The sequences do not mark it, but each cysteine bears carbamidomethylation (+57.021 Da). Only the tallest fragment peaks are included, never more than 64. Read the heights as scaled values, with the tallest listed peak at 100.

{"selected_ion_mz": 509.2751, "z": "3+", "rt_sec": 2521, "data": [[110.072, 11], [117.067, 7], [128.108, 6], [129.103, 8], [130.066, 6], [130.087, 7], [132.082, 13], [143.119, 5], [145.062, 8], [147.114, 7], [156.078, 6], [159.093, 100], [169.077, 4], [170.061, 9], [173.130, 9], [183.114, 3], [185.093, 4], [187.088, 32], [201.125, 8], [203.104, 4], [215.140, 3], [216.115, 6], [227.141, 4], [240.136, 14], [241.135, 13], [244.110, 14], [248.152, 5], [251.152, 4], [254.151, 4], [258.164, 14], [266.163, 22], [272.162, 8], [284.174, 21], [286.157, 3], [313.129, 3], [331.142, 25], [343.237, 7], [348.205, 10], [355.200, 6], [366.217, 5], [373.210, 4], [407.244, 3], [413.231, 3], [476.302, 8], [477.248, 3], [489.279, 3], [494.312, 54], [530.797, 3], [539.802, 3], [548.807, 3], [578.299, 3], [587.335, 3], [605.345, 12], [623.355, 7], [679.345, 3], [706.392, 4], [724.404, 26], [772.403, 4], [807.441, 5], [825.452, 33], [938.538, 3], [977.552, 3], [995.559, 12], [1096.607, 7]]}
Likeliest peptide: SGWVTGLTTEPIHK
Estimated probability: 0.99
PTMs: none
Elemental formula: C69H108N18O21
Intensity explained: 77%
Protein match: BBSome complex member BBS7 (BBS7, Q8IWZ6)
Protein positions: 311-324
Order not shown by the fragments: S1-G2, P11-I12
Explained peaks: 110.072: imm. H; 117.067: a2; 129.103: y1-H2O; 130.087: y1-NH3; 145.062: b2; 147.114: y1; 159.093: imm. W; 173.130: internal VT-CO; 183.114: internal VT-H2O; 185.093: internal TT-H2O; 201.125: internal VT; 203.104: internal TT; 215.140: internal LT; 216.115: internal GW-CO; 244.110: internal GW; 251.152: internal IH; 254.151: internal TGL-H2O; 258.164: internal WV-CO; 266.163: y2-H2O; 272.162: internal TGL; 284.174: y2; 286.157: internal WV; 313.129: b3-H2O; 331.142: b3; 348.205: internal PIH; 373.210: internal TGLT; 413.231: y7²⁺; 476.302: y4-H2O; 477.248: internal EPIH; 489.279: y9-H2O²⁺; 494.312: y4; 539.802: y10-H2O²⁺; 548.807: y10²⁺; 605.345: y5-H2O; 623.355: y5; 706.392: y6-H2O; 724.404: y6; 807.441: y7-H2O; 825.452: y7; 938.538: y8; 977.552: y9-H2O; 995.559: y9; 1096.607: y10

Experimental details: The sample is from Homo sapiens. The peptide ions were fragmented by HCD.